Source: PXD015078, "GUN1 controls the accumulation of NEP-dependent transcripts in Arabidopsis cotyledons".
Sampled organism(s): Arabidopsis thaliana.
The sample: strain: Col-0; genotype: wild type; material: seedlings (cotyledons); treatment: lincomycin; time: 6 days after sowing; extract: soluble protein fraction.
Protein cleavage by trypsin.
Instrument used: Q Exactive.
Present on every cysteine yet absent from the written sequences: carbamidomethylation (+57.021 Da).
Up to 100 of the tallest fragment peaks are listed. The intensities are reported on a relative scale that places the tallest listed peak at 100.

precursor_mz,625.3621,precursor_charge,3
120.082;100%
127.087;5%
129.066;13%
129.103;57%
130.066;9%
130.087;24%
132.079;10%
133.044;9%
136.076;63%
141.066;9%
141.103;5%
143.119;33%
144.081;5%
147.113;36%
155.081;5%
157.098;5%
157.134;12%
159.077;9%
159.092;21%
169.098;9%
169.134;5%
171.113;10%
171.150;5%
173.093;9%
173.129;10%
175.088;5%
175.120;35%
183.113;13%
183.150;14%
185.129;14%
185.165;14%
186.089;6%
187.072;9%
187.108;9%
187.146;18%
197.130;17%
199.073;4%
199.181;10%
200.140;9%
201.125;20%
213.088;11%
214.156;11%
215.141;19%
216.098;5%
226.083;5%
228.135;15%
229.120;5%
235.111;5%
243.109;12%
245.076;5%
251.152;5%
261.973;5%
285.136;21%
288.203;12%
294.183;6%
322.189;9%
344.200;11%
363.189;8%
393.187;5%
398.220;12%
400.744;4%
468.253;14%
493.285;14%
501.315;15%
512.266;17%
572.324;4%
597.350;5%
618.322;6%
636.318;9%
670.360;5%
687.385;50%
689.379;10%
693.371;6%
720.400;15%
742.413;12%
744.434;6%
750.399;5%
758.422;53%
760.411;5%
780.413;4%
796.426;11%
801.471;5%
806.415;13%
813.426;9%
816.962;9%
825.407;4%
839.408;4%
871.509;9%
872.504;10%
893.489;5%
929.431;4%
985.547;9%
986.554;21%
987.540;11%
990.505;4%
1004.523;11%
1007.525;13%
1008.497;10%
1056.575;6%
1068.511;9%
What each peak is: 147.11 (y1 +K), 501.32 (y4 +TRP), 687.39 (y6 +GE), 758.42 (y7 +A), 871.51 (y8 +I), 985.55 (y9 +N), 1056.58 (y10 +A), 689.38 (y13^2 +HAL), 816.96 (y16^2 +AAL), 129.10 (y1-H2O), 130.09 (y1-NH3), 670.36 (y6-NH3), 344.20 (b7-H2O^2), 801.47 (b8-NH3), 400.74 (b8-H2O^2), 872.50 (b9-NH3), 986.55 (b10-NH3), 493.29 (b10-H2O^2), 214.16 (a2), 322.19 (int. ALH)
Putative IDs: {"QLAALHALANIAGETRPK": "99%"}
Monoisotopic mass: 1873.0534 Da | Explained intensity: 28% | Cleavages seen: 9 of 17 | Neutral mass: 1873.064 Da | Residues the ladder does not order: Q1-L2, A3-L5, H6-L8, G13-E14, T15-P17